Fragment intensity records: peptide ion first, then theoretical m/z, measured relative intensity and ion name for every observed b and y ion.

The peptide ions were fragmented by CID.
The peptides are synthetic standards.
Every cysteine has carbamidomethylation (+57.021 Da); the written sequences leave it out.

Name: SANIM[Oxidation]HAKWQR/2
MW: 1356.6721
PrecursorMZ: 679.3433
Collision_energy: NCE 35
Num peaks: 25
273.119 3 b3
303.178 3 y2
371.171 1 b7^2+
386.203 3 b4
413.228 2 y6^2+
435.219 6 b8^2+
486.745 4 y7^2+
489.257 22 y3
528.258 1 b9^2+
533.239 4 b5
543.287 9 y8^2+
592.287 4 b10^2+
600.309 14 y9^2+
617.352 19 y4
635.827 9 y10^2+
670.298 100 b6
688.389 16 y5
741.335 8 b7
825.448 25 y6
869.430 9 b8
972.483 9 y7
1055.509 2 b9
1085.567 3 y8
1183.568 6 b10
1199.610 1 y9

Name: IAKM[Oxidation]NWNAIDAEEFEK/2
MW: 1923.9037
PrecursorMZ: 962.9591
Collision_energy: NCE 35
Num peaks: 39
276.155 1 y2
313.223 3 b3
423.224 14 y3
460.259 4 b4
473.234 1 b8^2+
490.732 1 y8^2+
526.251 1 y9^2+
552.266 20 y4
574.302 4 b5
583.272 1 y10^2+
587.290 2 b10^2+
676.312 1 y11^2+
681.309 14 y5
687.330 1 b12^2+
733.333 1 y12^2+
752.346 78 y6
760.381 16 b6
806.851 4 y13^2+
825.385 3 b14^2+
867.373 68 y7
870.898 100 y14^2+
874.424 28 b7
889.906 8 b15^2+
906.417 33 y15^2+
945.461 45 b8
980.457 32 y8
1051.494 36 y9
1058.545 28 b9
1165.537 54 y10
1173.572 42 b10
1244.609 8 b11
1351.616 22 y11
1373.652 14 b12
1465.659 27 y12
1502.694 12 b13
1612.695 21 y13
1649.763 5 b14
1740.790 1 y14
1778.805 3 b15

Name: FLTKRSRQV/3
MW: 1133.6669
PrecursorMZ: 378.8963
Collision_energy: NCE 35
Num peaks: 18
118.086 1 y1
245.143 1 y4^2+
246.145 1 y2
261.160 4 b2
323.193 1 y5^2+
323.705 1 b5^2+
362.207 1 b3
367.221 3 b6^2+
387.241 2 y6^2+
402.246 1 y3
437.764 100 y7^2+
445.272 1 b7^2+
489.278 1 y4
490.302 1 b4
494.307 34 y8^2+
509.301 1 b8^2+
645.379 1 y5
646.404 1 b5

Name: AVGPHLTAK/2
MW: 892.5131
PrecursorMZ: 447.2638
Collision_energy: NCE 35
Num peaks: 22
147.113 3 y1
171.113 7 b2
218.150 1 y2
228.134 3 b3
285.174 10 y5^2+
288.169 1 b6^2+
319.198 4 y3
325.187 1 b4
333.700 9 y6^2+
338.692 1 b7^2+
362.211 100 y7^2+
374.211 1 b8^2+
411.745 18 y8^2+
432.282 7 y4
462.246 2 b5
569.341 4 y5
575.330 3 b6
666.393 9 y6
676.378 2 b7
723.415 46 y7
747.415 7 b8
822.483 1 y8

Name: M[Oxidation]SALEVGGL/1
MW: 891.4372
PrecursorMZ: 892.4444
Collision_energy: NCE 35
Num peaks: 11
306.112 8 b3
345.213 5 y4
419.196 10 b4
474.256 11 y5
548.238 47 b5
587.340 17 y6
647.307 100 b6
658.377 10 y7
704.328 33 b7
745.409 1 y8
761.350 34 b8

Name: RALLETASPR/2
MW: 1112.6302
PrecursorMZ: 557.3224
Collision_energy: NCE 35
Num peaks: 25
175.119 10 y1
228.146 3 b2
266.148 1 y5^2+
272.172 14 y2
292.182 1 b5^2+
341.230 12 b3
359.204 8 y3
378.224 1 b7^2+
387.211 1 y7^2+
421.740 2 b8^2+
430.241 7 y4
443.753 2 y8^2+
454.314 19 b4
470.267 2 b9^2+
479.272 2 y9^2+
531.289 100 y5
583.356 68 b5
660.331 17 y6
684.404 7 b6
755.441 30 b7
773.415 22 y7
842.473 77 b8
886.499 23 y8
939.526 15 b9
957.536 62 y9

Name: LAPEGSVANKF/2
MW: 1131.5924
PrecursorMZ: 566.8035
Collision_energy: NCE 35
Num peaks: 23
166.086 1 y1
185.128 1 b2
282.181 1 b3
294.181 1 y2
408.224 1 y3
411.224 1 b4
426.217 1 y8^2+
468.245 1 b5
474.743 100 y9^2+
479.261 1 y4
484.264 1 b10^2+
510.261 1 y10^2+
555.277 1 b6
578.330 1 y5
654.346 1 b7
665.362 1 y6
722.383 2 y7
725.383 1 b8
839.426 1 b9
851.426 1 y8
948.479 7 y9
967.521 1 b10
1019.516 1 y10

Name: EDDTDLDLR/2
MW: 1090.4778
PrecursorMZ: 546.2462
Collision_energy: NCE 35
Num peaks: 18
175.119 7 y1
245.077 5 b2
288.203 47 y2
316.174 1 y5^2+
360.104 2 b3
366.698 3 y6^2+
403.230 100 y3
424.211 6 y7^2+
461.151 3 b4
516.314 53 y4
576.178 3 b5
631.341 52 y5
689.262 3 b6
732.389 12 y6
804.289 10 b7
847.416 11 y7
917.373 2 b8
962.443 1 y8

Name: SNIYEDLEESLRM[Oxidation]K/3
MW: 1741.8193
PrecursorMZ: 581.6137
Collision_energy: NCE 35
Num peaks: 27
202.082 12 b2
282.170 1 y4^2+
294.148 1 y2
315.166 6 b3
325.686 1 y5^2+
390.208 1 y6^2+
450.249 1 y3
454.729 1 y7^2+
478.230 1 b4
511.271 2 y8^2+
563.333 3 y4
568.784 9 y9^2+
607.272 1 b5
633.306 35 y10^2+
650.365 1 y5
714.837 100 y11^2+
722.299 1 b6
725.346 1 b12^2+
771.379 42 y12^2+
779.408 1 y6
798.864 1 b13^2+
828.401 2 y13^2+
835.383 1 b7
908.451 1 y7
964.426 1 b8
1021.535 1 y8
1136.562 1 y9

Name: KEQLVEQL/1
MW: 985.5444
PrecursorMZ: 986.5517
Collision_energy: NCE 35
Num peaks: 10
386.203 6 b3
389.203 2 y3
488.271 2 y4
499.287 15 b4
598.356 86 b5
601.356 4 y5
727.398 95 b6
729.414 13 y6
855.457 100 b7
858.457 7 y7

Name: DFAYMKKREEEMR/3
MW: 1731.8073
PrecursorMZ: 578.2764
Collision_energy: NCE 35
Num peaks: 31
175.119 10 y1
218.105 2 y3^2+
263.103 13 b2
306.159 24 y2
334.140 9 b3
347.147 2 y5^2+
425.198 9 y6^2+
435.202 13 y3
442.720 5 b7^2+
489.245 23 y7^2+
497.203 10 b4
520.771 47 b8^2+
553.293 26 y8^2+
564.245 23 y4
585.292 5 b9^2+
618.813 51 y9^2+
628.244 7 b5
649.814 13 b10^2+
693.287 9 y5
700.345 100 y10^2+
714.335 47 b11^2+
735.863 78 y11^2+
756.339 5 b6
779.855 8 b12^2+
809.397 3 y12^2+
849.388 1 y6
884.433 6 b7
977.483 1 y7
1040.535 1 b8
1105.578 1 y8
1298.620 1 b10

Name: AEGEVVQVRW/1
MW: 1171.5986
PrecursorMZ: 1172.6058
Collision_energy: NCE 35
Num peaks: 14
361.198 1 y2
387.151 1 b4
460.267 2 y3
486.219 3 b5
585.288 3 b6
588.325 3 y4
687.394 4 y5
713.346 5 b7
786.462 52 y6
812.415 5 b8
915.505 1 y7
968.516 25 b9
972.526 100 y8
1101.569 2 y9